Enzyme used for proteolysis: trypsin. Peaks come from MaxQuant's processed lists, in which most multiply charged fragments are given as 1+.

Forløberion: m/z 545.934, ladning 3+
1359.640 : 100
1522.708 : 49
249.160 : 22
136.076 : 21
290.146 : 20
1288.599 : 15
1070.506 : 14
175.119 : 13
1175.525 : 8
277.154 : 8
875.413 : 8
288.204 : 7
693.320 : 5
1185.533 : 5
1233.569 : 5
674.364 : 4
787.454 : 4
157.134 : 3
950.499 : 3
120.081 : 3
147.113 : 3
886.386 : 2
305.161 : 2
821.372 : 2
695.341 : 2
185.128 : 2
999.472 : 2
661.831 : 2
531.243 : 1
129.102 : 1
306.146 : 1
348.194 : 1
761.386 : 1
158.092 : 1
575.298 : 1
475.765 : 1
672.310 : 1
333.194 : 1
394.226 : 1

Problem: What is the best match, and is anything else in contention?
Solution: LYALNADRQWDDR
Match probability: 99%
Other contenders: none

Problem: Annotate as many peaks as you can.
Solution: 136.076 [immonium Y], 157.134 [AL-CO internal], 158.092 [y1-NH3], 175.119 [y1], 185.128 [AL internal], 249.160 [a2], 277.154 [b2], 290.146 [y2], 348.194 [b3], 531.243 [y8^2+], 761.386 [b7], 875.413 [y6], 1175.525 [y9], 1288.599 [y10], 1359.640 [y11], 1522.708 [y12]

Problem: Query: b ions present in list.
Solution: b2, b3 and b7.